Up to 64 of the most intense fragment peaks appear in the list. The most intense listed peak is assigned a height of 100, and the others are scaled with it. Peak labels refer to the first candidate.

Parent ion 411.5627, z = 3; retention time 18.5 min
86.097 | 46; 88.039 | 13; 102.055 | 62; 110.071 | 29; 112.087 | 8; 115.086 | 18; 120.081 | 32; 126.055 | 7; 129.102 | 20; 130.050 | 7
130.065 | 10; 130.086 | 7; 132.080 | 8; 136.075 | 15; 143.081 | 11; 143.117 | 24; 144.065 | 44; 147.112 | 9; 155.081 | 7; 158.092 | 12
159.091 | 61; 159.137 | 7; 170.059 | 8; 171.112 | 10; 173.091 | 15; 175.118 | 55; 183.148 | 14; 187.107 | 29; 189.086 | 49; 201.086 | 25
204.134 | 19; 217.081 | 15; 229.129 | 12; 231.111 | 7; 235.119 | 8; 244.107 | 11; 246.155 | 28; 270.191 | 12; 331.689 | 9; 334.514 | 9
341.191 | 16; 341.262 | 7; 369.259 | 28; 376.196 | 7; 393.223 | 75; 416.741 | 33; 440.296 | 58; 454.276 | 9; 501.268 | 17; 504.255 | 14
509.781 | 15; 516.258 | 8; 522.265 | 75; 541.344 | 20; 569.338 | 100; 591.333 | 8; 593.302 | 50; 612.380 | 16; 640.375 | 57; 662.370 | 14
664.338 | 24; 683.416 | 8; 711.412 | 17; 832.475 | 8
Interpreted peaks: y1 at 175.118, y2 at 246.155, y3 at 393.223, y4 at 522.265, y5 at 593.302, y6 at 664.338, b2 at 270.191, b3 at 369.259, b4 at 440.296, b5 at 569.338, b6 at 640.375, b7 at 711.412, y1-NH3 at 158.092, y2-NH3 at 229.129, y3-NH3 at 376.196, y4-H2O at 504.255, a3 at 341.262, a5 at 541.344, a6 at 612.380, a7 at 683.416, int AA-CO at 115.086, int AA at 143.081, int VA-CO at 143.117, int VA at 171.112, int AE-CO at 173.091, int AE at 201.086, immonium L/I at 86.097, immonium E at 102.055, immonium R-NH3 at 112.087, immonium F at 120.081
Likeliest peptide: RIVAEAAEFAR [99%]
Modified residues: none; Elemental formula: C54H89N17O16; Monoisotopic mass: 1231.6673 Da; Matched intensity: 63%; Bonds covered: 9 of 10; Protein: Pyruvate dehydrogenase E1 component subunit alpha (pdhA, A0A0H3C8U6); Location: 313-323; Residues the ladder does not order: R1-I2
Apparently also in the isolation window: DTWGIAHIHGK (3+), giving y1 at 147.112, y2 at 204.134, b2 at 217.081, y3 at 341.191, y4 at 454.276, y5 at 591.333, y6 at 662.370, y8 at 832.475

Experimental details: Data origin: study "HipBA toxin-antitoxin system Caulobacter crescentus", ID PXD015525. Source species: Caulobacter vibrioides NA1000. The sample: strain: NA1000; material: cells; genotype: wild type; time: exponential phase; medium: PYE; extract: SCX fraction, IMAC phosphopeptide enrichment. Digestion: trypsin. Instrument: Q Exactive; fragmentation: HCD.